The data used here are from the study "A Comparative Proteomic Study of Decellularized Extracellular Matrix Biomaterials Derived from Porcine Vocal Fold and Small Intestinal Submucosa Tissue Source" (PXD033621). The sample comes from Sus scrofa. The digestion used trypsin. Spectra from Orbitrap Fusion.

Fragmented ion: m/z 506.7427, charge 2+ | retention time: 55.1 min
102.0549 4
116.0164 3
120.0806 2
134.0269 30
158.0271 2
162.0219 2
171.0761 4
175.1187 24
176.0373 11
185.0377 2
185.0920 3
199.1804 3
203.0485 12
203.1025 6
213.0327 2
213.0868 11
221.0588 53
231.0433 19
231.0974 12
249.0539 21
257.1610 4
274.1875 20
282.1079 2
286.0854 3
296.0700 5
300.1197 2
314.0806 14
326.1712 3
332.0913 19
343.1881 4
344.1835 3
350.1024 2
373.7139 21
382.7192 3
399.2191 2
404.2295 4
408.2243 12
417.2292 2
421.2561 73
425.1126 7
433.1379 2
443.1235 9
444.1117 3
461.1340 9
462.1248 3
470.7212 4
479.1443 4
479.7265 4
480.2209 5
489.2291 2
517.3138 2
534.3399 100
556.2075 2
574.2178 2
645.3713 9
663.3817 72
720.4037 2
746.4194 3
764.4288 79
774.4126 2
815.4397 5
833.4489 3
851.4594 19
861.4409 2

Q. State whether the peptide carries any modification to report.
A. Yes. Present: carboxymethylation on C1.

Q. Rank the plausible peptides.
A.
  C(cm)STELFVR: almost certain, 99%

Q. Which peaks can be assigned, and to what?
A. y1 175.12; y2 274.19; y3 421.26; y4 534.34; y5 663.38; y6 764.43; y6(2+) 382.72; y7 851.46; b2 249.05; b3 350.10; b4 479.14; y2-17 257.16; y3-17 404.23; y4-17 517.31; y5-18 645.37; y6-18 746.42; y6-18(2+) 373.71; y7-18 833.45; y7-18(2+) 417.23; b2-18 231.04; b3-18 332.09; b4-18 461.13; b5-18 574.22; a1 134.03; a2 221.06; internal-TE-28 203.10; internal-TE-18 213.09; internal-TE 231.10; internal-TEL-18 326.17; internal-TEL 344.18; E immonium 102.05; F immonium 120.08

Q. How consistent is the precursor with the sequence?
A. With a calculated m/z of 506.7420, the error comes to +1.3 ppm.